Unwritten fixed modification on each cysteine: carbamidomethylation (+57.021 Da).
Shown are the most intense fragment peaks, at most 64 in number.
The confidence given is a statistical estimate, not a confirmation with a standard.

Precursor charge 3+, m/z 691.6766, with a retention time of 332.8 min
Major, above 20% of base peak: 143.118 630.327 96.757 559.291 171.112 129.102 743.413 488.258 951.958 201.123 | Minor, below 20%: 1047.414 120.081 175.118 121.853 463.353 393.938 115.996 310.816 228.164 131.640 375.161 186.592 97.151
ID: AVACGNSGKQEDILAAANAGR
Probability: 90%
Calculated mass: 2072.0069 Da | Precursor error: +0.5 ppm | Bond coverage: 6 of 20 | Neutral mass: 2072.008 Da | Order taken from the database: A1-V2, A3-I13, A17-G20
Fragment ions:
  143.118 a2
  171.112 b2
  175.118 y1
  488.258 y5
  559.291 y6
  630.327 y7
  743.413 y8
  951.958 y19++

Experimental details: Origin (species): Trichoplax sp. H2. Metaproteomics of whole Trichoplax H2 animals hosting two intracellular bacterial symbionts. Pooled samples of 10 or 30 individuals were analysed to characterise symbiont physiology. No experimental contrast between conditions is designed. Conditions of this sample: material: whole animals. Digest: trypsin. Spectra were recorded on Q Exactive using HCD fragmentation.